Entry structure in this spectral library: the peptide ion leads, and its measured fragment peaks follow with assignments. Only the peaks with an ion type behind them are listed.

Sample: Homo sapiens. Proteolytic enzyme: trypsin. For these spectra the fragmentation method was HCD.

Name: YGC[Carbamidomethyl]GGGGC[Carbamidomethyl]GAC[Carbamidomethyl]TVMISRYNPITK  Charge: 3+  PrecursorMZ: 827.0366
129.1025,24% <y1-H2O>|130.0865,15% <y1-NH3>|133.0432,72% <imm. C(cam)>|
136.0758,82% <imm. Y>|147.1129,26% <y1>|193.0977,5% <a2>|
221.0921,14% <b2>|248.1605,35% <y2>|275.0811,11% <internal GC[Carbamidomethyl]G>|
332.1009,6% <internal GC[Carbamidomethyl]GG>|353.1271,16% <a3>|381.1229,43% <b3>|
438.1455,4% <b4>|458.2985,34% <y4>|603.3289,4% <y10-NH3(2+)>|
703.3810,20% <y12-NH3(2+)>|711.8895,6% <y12(2+)>|753.6784,45% <y21(3+)>|
772.6785,5% <y22(3+)>|818.4271,5% <y14-H2O(2+)>|821.3634,13% <precursor-NH3(3+)>|
855.9421,36% <y15(2+)>|935.9506,15% <y16(2+)>|936.4537,30% <y16(2+) isotope>|
964.4653,34% <y17(2+)>|978.5388,9% <y8>|992.9795,39% <y18(2+)>|
1021.4833,55% <y19(2+)>|1040.9865,6% <y20-H2O(2+)>|1049.9973,100% <y20(2+)>|
1130.0021,6% <y21(2+)>|1130.5092,12% <y21(2+) isotope>|1158.5344,20% <y22(2+)>|
1222.6608,7% <y10>|1422.7821,5% <y12>
Confidence in the match: almost certain, 99%

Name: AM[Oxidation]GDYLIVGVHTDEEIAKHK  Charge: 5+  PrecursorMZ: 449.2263
110.0711,89% <imm. H>|129.1018,100% <y1-H2O>|130.0861,21% <y1-NH3>|
136.0752,77% <imm. Y>|147.1125,22% <y1>|219.0790,19% <b2>|
266.1600,84% <y2-H2O>|284.1705,63% <y2>|294.1544,33% <internal GVH>|
320.0897,32% <internal M[Oxidation]GD>|373.1163,27% <b4-H2O>|391.1257,43% <b4>|
393.2227,10% <internal VGVH>|465.2913,25% <y4-H2O>|476.2512,9% <y8-H2O(2+)>|
483.3032,52% <y4>|490.1911,46% <b5-CH4SO>|526.1947,26% <a5>|
554.1879,98% <b5>|595.3001,29% <y10-H2O(2+)>|595.7971,44% <y10-NH3(2+)>|
596.3872,11% <y5>|603.2725,36% <b6-CH4SO>|604.3046,43% <y10(2+)>|
639.2761,27% <a6>|667.2715,53% <b6>|673.3475,37% <y12-H2O(2+)>|
682.3417,69% <y12(2+)>|731.8812,23% <y13(2+)>|854.4730,10% <y7>|
1070.5472,11% <y9>
Confidence in the match: almost certain, 99%

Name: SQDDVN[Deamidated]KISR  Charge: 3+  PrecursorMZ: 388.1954
175.1186,10% <y1>|187.1075,6% <internal DV-CO>|188.1018,5% <a2>|
199.0708,5% <b2-NH3>|203.0648,6% <internal DD-CO>|215.1019,4% <internal DV>|
216.0973,20% <b2>|231.0604,14% <internal DD>|243.6547,8% <y4-NH3(2+)>|
244.1288,10% <internal N[Deamidated]K>|252.1683,10% <y4(2+)>|262.1504,34% <y2>|
309.6811,16% <y5(2+)>|314.0983,2% <b3-NH3>|330.1301,3% <internal DDV>|
350.2125,4% <y6-H2O(2+)>|359.2154,28% <y6(2+)>|375.2345,47% <y3>|
382.5181,4% <precursor-NH3(3+)>|416.7288,26% <y7(2+)>|429.1254,4% <b4-NH3>|
465.2339,5% <y8-H2O(2+)>|465.7303,9% <y8-NH3(2+)>|474.2420,74% <y8(2+)>|
503.3279,35% <y4>|529.2668,13% <y9-H2O(2+)>|529.7583,100% <y9-NH3(2+)>|
538.2706,8% <y9(2+)>|601.3283,4% <y5-NH3>|618.3559,60% <y5>|
717.4216,10% <y6>|832.4489,6% <y7>
Confidence in the match: almost certain, 99%

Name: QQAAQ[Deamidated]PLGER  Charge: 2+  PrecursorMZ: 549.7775
115.0864,2% <internal AA-CO>|143.0809,4% <internal AA>|158.0915,1% <y1-NH3>|
175.1177,13% <y1>|187.0711,1% <internal GE>|201.0859,6% <internal AQ[Deamidated]>|
239.1129,19% <b2-H2O>|240.0962,29% <b2-NH3>|257.1237,2% <b2>|
272.1222,5% <internal AAQ[Deamidated]>|286.1616,5% <y5(2+)>|304.1611,1% <y2>|
310.1485,7% <b3-H2O>|311.1331,54% <b3-NH3>|328.1595,1% <b3>|
361.1806,11% <y3>|381.1859,6% <b4-H2O>|382.1692,10% <b4-NH3>|
397.2054,1% <internal Q[Deamidated]PLG>|474.2631,2% <y4>|510.2283,7% <b5-H2O>|
540.7727,36% <precursor-H2O(2+)>|553.3069,2% <y5-H2O>|554.2938,1% <y5-NH3>|
571.3170,100% <y5>|682.3455,7% <y6-H2O>|700.3583,17% <y6>|
720.3667,1% <b7-H2O>|771.3954,18% <y7>|842.4322,36% <y8>|
953.4697,1% <y9-NH3>
Confidence in the match: almost certain, 99%